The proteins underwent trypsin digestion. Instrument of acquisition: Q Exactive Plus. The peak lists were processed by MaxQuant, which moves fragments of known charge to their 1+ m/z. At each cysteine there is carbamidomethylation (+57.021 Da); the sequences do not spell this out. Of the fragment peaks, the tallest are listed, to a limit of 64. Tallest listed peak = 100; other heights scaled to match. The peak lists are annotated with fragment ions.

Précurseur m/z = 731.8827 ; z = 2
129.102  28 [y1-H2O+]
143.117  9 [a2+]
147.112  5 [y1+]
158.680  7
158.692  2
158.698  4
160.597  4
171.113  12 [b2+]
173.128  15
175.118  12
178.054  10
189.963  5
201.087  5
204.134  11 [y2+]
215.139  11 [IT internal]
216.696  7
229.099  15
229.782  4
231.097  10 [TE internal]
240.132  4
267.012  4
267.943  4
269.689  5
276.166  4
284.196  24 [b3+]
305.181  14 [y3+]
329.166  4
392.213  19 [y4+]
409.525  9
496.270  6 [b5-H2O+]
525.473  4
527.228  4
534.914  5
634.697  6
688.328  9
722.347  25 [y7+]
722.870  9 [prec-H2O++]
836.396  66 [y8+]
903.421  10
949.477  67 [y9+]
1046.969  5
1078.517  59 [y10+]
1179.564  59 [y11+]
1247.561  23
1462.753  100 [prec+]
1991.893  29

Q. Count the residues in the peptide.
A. Residues: 14.

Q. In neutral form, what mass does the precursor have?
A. A neutral mass of 1461.751 Da follows from (m/z − 1.00728) × 2.

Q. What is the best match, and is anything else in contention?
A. GIITEINGCISTGK
Confidence: firm